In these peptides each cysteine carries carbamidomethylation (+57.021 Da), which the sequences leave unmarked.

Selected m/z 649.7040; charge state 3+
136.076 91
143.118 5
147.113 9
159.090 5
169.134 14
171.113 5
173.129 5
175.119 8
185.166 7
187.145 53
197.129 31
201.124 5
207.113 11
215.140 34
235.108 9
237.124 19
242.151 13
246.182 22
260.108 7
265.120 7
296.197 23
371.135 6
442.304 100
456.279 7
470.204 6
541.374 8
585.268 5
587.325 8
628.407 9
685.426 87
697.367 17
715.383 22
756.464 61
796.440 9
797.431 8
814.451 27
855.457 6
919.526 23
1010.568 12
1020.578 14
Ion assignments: 147.11 -> y1; 246.18 -> y2; 173.13 -> y3++; 442.30 -> y4; 541.37 -> y5; 628.41 -> y6; 685.43 -> y7; 756.46 -> y8; 919.53 -> y9; 1020.58 -> y10; 215.14 -> b2; 456.28 -> b4; 587.33 -> b5; 715.38 -> b7; 814.45 -> b8; 197.13 -> b2-H2O; 697.37 -> b7-H2O; 796.44 -> b8-H2O; 797.43 -> b8-NH3; 1010.57 -> b10-H2O; 187.15 -> a2; 143.12 -> AV-CO internal; 171.11 -> AV internal; 207.11 -> YA-CO internal; 235.11 -> YA internal; 237.12 -> TY-CO internal; 242.15 -> LQ internal; 260.11 -> QM internal; 265.12 -> TY internal; 296.20 -> VPV internal; 136.08 -> Imm-Y
Plausible peptides:
1) TLLQMGAVLTYAGSVPVVK (prob. 0.99)
Formula: C89H151N21O25S; Calculated mass: 1946.0911 Da; Share of listed intensity explained: 92%; Backbone bonds with an ion: 15 of 18; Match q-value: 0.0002; Source protein: Phospho-2-dehydro-3-deoxyheptonate aldolase (aroH2, A0ABY3Z8L0); Location: 91-109; Protein's organism: Streptomyces rimosus; Neutral mass: 1946.090 Da; Stretches of unproven order: T1-L2, L3-Q4, G6-A7

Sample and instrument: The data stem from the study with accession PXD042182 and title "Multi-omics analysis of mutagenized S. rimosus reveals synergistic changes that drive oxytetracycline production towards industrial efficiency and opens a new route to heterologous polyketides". Sample from Streptomyces rimosus subsp. rimosus. The sample: material: cells. The digesting enzyme was trypsin. The experiment used Q Exactive HF as its mass spectrometer. The software merged each recognised isotope cluster into one peak at charge 1.